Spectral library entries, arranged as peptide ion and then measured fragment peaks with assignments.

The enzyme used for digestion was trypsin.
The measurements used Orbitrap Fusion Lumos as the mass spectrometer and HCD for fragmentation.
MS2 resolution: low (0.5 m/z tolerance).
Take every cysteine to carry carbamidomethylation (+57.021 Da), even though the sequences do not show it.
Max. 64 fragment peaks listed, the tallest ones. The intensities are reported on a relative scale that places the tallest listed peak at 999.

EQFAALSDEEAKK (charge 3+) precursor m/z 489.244
157.13	160	?
175.15	47	?
185.12	72	?
191.16	157	?
195.07	50	?
212.11	114	?
219.13	233	?
223.15	58	?
240.17	315	b2-H2O
241.15	77	?
258.14	82	b2
273.16	56	?
275.24	58	y2
290.18	164	?
293.75	48	?
303.27	103	?
330.26	75	?
342.22	88	?
346.29	96	y3
360.30	58	y6^2
370.22	109	?
374.20	45	b7^2
387.23	214	b3-H2O
388.28	63	?
401.13	65	?
403.91	246	y7^2 or y11^3
440.43	64	?
441.25	74	?
451.43	60	y8-H2O^2
458.26	123	b4-H2O
459.25	55	?
460.38	390	y8^2
461.25	79	?
472.04	45	?
475.34	82	y4
476.29	52	b4
486.93	101	y9-H2O^2
495.98	426	y9^2
496.82	67	?
516.39	47	?
522.45	47	y10-H2O^2
529.27	45	b5-H2O
531.50	422	y10^2
532.32	100	?
547.28	64	b5
604.56	294	?
605.45	237	?
660.62	92	b12^2 or y12-NH3^2
663.42	65	?
676.39	82	?
719.41	285	y6
720.38	107	y6 13C
788.43	64	y7-H2O
789.42	46	?
791.52	90	?
806.45	999	y7
807.44	434	y7 13C
808.38	103	?
839.38	91	?
919.50	282	y8
920.49	150	y8 13C
990.57	266	y9
991.58	162	?
1061.60	71	y10
Estimated confidence: secure

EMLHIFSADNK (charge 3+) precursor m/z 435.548
159.11	86	?
166.07	83	?
167.05	354	?
175.14	190	?
183.19	79	?
185.13	97	?
195.11	87	?
215.10	113	?
223.15	236	?
226.12	143	?
233.18	136	a2
234.15	116	?
235.10	95	?
243.17	95	y2-H2O or b2-H2O
244.23	114	?
251.22	395	?
252.20	81	?
260.32	85	?
261.19	531	y2
262.22	109	?
267.98	96	?
286.22	75	?
288.15	84	?
323.21	97	?
334.52	79	?
359.18	90	y3-NH3
364.10	223	?
370.22	102	?
376.22	230	y3
379.74	271	?
382.21	93	?
408.20	87	?
417.20	135	?
418.23	165	?
426.34	91	?
447.25	264	y4
465.25	289	b8^2
466.37	320	y8^2
489.38	79	?
493.23	999	b4-H2O
494.16	239	b4-H2O 13C
495.21	86	?
516.27	104	?
534.33	542	y5
535.24	223	y5 13C
578.34	259	?
579.35	76	?
586.44	76	?
606.39	418	?
607.32	172	?
625.46	78	?
661.40	311	?
671.34	75	?
672.46	108	?
681.32	235	y6
682.37	95	y6 13C
743.52	997	?
744.49	364	?
753.44	121	b6-H2O
758.42	119	?
772.48	92	?
794.49	247	y7
795.47	153	y7 13C
822.50	92	?
Estimated confidence: secure

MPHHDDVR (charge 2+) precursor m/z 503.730
154.97	21	?
175.11	70	y1
181.09	23	?
201.07	40	a2
202.14	19	?
221.09	21	?
229.14	26	b2
235.13	60	?
257.24	25	y2-NH3
258.12	58	?
274.20	838	y2
275.17	194	?
281.10	84	?
282.13	33	?
299.06	70	?
300.05	26	?
321.29	210	y5^2
322.12	27	?
341.08	17	?
344.92	20	?
348.18	100	b3-H2O
358.84	18	?
366.26	82	b3
368.15	114	?
369.27	25	?
372.32	107	y3-NH3
380.93	37	?
389.81	999	y6^2
390.67	42	?
394.77	94	?
395.91	17	?
415.04	73	?
416.09	38	?
417.26	24	?
429.11	29	?
438.42	312	y7^2
451.38	18	?
460.48	26	?
463.50	31	?
470.17	19	?
472.12	46	?
473.76	20	?
485.19	33	b4-H2O
486.31	55	y4-H2O
487.31	22	?
494.63	87	precursor-H2O^2
495.49	62	?
506.14	101	?
602.22	66	?
604.31	19	?
641.37	521	y5
642.39	224	y5 13C
716.27	30	?
733.32	105	b6
734.34	67	?
737.33	30	?
738.37	45	?
762.52	18	?
778.43	213	y6
779.33	97	y6 13C
833.40	22	?
851.53	19	?
875.39	103	y7
876.39	37	y7 13C
Estimated confidence: secure

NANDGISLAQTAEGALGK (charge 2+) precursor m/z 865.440
158.21	86	a2
186.23	170	b2
204.31	119	y2
230.23	85	?
283.24	56	b3-NH3
287.24	101	?
300.29	54	?
301.26	45	?
317.34	132	y3
341.23	44	?
368.30	67	?
388.41	58	y4
398.29	64	b4-NH3
400.30	43	?
415.29	71	b4
426.33	45	?
438.27	91	?
445.41	252	y5
454.31	65	b5-H2O
455.30	150	b5-NH3
472.31	88	b5
483.36	53	?
523.36	87	?
539.38	42	?
540.39	147	?
541.33	70	?
550.37	43	?
551.31	70	?
557.41	106	a6 or y6-NH3
558.33	55	?
568.36	122	b6-NH3
574.45	154	y6
585.37	78	b6
637.38	65	?
638.39	51	?
645.46	177	y7
646.41	45	y7 13C
654.38	72	b7-H2O
655.34	66	?
742.49	53	?
746.54	253	y8
747.54	73	y8 13C
811.47	63	?
829.49	58	?
839.49	42	b9-NH3
856.56	79	?
857.50	143	?
874.58	214	y9
875.57	81	y9 13C
945.60	563	y10
946.57	207	y10 13C
1058.65	252	y11
1059.64	103	y11 13C
1127.70	73	y12-H2O
1128.67	58	?
1145.72	999	y12
1146.65	467	y12 13C
1258.79	97	y13
1259.78	51	y13 13C
1315.84	187	y14
1316.78	104	y14 13C
1430.82	131	y15
1431.83	80	y15 13C
1544.87	59	y16
Estimated confidence: secure

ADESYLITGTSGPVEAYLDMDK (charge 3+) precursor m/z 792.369
159.06	183	?
169.04	188	b2-H2O
187.17	367	b2
201.04	173	?
215.09	172	?
245.08	164	?
262.09	222	y2
314.20	195	?
362.21	196	?
364.26	335	?
385.21	284	b4-H2O
386.25	193	?
392.19	217	?
393.18	388	y3
397.33	200	?
403.25	228	b4
459.20	170	?
475.17	185	?
508.29	569	y4
530.32	191	?
532.20	242	?
538.22	182	a5
548.24	214	b5-H2O
562.31	204	?
566.36	245	b5
590.72	449	?
591.52	343	?
600.45	206	?
608.40	179	?
616.16	173	?
619.40	243	y11^2
621.31	435	y5
622.33	220	y5 13C
638.33	168	?
644.91	165	?
661.43	211	b6-H2O
670.91	172	?
679.36	418	b6
730.39	200	?
765.44	169	?
775.43	220	?
783.60	538	?
784.44	664	y6
785.43	273	y6 13C
855.38	943	y7
856.57	365	y7 13C
857.38	170	?
934.43	171	b18^2
968.60	254	?
969.56	210	?
981.92	162	?
984.42	999	y8
985.49	521	y8 13C
1083.60	472	y9
1084.59	286	y9 13C
1180.62	549	y10
1181.55	344	y10 13C
1182.64	204	?
1201.60	168	?
1237.62	721	y11
1238.56	320	y11 13C
1239.51	174	?
1324.61	309	y12
1325.59	197	y12 13C
Estimated confidence: secure